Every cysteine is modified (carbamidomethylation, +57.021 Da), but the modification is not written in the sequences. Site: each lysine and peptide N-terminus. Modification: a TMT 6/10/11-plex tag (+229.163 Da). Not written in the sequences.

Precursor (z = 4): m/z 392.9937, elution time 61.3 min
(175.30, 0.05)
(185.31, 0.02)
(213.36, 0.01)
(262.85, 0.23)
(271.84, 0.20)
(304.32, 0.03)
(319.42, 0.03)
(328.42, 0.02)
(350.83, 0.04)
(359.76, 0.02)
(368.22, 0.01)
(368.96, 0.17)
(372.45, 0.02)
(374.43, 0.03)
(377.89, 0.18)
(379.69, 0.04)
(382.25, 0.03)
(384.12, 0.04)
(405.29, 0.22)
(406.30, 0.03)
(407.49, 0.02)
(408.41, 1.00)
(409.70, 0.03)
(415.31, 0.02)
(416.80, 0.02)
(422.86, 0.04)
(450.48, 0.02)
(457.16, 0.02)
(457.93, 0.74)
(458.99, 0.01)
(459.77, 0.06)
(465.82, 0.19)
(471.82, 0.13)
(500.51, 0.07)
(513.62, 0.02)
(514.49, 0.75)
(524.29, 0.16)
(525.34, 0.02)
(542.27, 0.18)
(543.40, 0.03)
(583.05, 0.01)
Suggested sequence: LKDVIHTER (0.99)
Modifications: only the fixed ones
Mass error: +0.3 ppm
Intensity explained: 85%
Bond coverage: 6 of 8
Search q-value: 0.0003
Fragment matches: 175.30: y1, 304.32: y2, 405.29: y3, 542.27: y4, 271.84: y4++, 328.42: y5++, 377.89: y6++, 408.41: b3++, 457.93: b4++, 514.49: b5++, 465.82: b8+++, 524.29: y4-H2O, 262.85: y4-H2O++, 368.96: y6-H2O++, 406.30: y3 M+1, 525.34: y4-H2O M+1, 543.40: y4 M+1

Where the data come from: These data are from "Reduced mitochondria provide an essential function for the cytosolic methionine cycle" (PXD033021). The sample comes from Paratrimastix pyriformis. Sample conditions: material: cells; tmt channels: differential centrifugation subcellular fractions (LOPIT). Enzymatic digestion was performed using trypsin. Mass spectrometer Orbitrap Fusion, fragmentation CID. Expect fragment mass errors of up to 0.5 m/z.